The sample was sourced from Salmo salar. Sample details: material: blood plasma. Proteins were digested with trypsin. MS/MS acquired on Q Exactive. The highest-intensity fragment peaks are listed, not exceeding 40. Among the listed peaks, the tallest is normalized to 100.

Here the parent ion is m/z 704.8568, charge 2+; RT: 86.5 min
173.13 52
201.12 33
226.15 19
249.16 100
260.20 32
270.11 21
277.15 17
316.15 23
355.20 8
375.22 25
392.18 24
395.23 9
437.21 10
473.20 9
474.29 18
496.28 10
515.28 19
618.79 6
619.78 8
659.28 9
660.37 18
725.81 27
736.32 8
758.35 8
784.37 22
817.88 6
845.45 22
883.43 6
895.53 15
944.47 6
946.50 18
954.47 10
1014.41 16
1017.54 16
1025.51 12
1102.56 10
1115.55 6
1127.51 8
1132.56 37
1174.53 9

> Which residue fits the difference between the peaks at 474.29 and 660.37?
A residue mass of 186.08, that of tryptophan (W), matches the observed gap of 186.08.

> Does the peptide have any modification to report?
The answer is no.

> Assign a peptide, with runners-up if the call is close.
* YLDATGQWVDLK (very strong, 99%)

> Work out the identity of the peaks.
260.20 = y2 | 375.22 = y3 | 474.29 = y4 | 660.37 = y5 | 845.45 = y7 | 946.50 = y8 | 1017.54 = y9 | 1132.56 = y10 | 277.15 = b2 | 392.18 = b3 | 1115.55 = y10-NH3 | 249.16 = a2

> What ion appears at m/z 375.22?
mz=375.22; ion=y3; description=the last 3 residues (DLK), charge 1+

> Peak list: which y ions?
y2, y3, y4, y5, y7, y8, y9 and y10.

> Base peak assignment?
m/z 249.16 corresponds to a2, i.e. the first 2 residues (YL), charge 1+, minus CO.